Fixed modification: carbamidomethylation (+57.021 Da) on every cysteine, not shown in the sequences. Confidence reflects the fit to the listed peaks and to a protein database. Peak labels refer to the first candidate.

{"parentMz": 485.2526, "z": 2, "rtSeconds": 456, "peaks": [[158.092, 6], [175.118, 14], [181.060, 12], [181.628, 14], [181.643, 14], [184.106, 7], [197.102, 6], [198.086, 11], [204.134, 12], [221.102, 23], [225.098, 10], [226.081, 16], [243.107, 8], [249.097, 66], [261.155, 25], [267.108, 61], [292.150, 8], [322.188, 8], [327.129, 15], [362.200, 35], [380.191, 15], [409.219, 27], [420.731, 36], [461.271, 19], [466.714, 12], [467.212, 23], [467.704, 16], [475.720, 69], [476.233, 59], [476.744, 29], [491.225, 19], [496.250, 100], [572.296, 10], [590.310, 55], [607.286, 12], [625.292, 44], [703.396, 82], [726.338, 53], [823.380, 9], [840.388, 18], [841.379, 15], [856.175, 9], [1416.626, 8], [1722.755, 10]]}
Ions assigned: 703.396 = y7+; 249.097 = b2-H2O+; 267.108 = b2+; 590.310 = y6+; 420.731 = y8++; 362.200 = y4+; 476.744 = parent-NH3++; 261.155 = y3+; 491.225 = b4-H2O+; 461.271 = y5+; 380.191 = b3+; 204.134 = y2+; 572.296 = y6-H2O+; 823.380 = b8+
Peptide call: EHLEVTGGK
How sure: secure, 99%
Elemental formula: C41H68N12O15 | Mass error: -2.1 ppm | Intensity explained: 42% | Bond coverage: 8 of 8 | Source protein: Glutamine--tRNA ligase (GLN4, P13188) | Protein's organism: Saccharomyces cerevisiae | Measured neutral mass: 968.491 Da | Order not fixed by the main ion series: none
Likely interfering peptide: QNTESSFR [z=2] - 175.118 = y1+; 243.107 = b2+; 322.188 = y2+; 409.219 = y3+; 496.250 = y4+; 625.292 = y5+; 726.338 = y6+

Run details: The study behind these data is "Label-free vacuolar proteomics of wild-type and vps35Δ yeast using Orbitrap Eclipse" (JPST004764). Biological source: Saccharomyces cerevisiae. Vacuole isolation from stationary-phase cells; digestion with the Preomics iST kit; label-free DDA on an Orbitrap Eclipse with FAIMS (-45/-65 V); Proteome Discoverer search against UniProt yeast, 1% FDR. Recorded for this sample: strain: BY4741; material: isolated vacuoles; genotype: wild type; time: stationary phase. The protease here was trypsin. Instrument: Orbitrap Eclipse, HCD.